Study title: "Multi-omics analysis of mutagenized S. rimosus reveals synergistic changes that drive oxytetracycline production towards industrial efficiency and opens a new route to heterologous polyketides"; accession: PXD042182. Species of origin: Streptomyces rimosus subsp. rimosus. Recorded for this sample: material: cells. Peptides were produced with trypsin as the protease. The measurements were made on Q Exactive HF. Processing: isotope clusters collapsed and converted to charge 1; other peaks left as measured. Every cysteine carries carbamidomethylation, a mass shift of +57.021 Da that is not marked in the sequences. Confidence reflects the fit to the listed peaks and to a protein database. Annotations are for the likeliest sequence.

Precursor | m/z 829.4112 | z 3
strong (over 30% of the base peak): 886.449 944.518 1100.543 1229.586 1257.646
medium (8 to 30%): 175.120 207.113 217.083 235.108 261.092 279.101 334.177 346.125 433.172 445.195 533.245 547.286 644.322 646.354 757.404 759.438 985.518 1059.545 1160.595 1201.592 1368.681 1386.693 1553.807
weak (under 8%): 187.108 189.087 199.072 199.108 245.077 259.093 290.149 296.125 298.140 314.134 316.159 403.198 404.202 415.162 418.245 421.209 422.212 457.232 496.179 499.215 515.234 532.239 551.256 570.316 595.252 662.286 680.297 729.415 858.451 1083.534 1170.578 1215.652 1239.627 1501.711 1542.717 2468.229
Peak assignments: 1257.646 [y11], 1229.586 [b10], 1100.543 [b9], 886.449 [b7], 944.518 [y8], 1059.545 [y9], 757.404 [b6], 1160.595 [y10], 759.438 [y6], 646.354 [y5], 547.286 [y4], 644.322 [b5], 217.083 [TD internal], 985.518 [b8], 1201.592 [a10], 175.120 [y1], 1368.681 [y12-H2O], 1386.693 [y12], 418.245 [y3], 1542.717 [b13], 1239.627 [y11-H2O], 1501.711 [y13], 314.134 [PTD internal], 245.077 [DE internal], 457.232 [LEVD internal], 729.415 [a6], 290.149 [y2], 499.215 [PTDGQ internal], 199.108 [PT internal], 189.087 [TD-CO internal], 296.125 [PTD-H2O internal], 199.072 [TD-H2O internal], 858.451 [a7]
Sequences that fit: {"VRDCLLEVDEPTDGQLVEKDR": "99%"}
Modifications: only the fixed ones; Molecular formula: C103H172N30O39S; Theoretical neutral mass: 2485.2119 Da; Error: -0.0 ppm; Explained intensity: 71%; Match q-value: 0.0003; Measured neutral mass: 2485.212 Da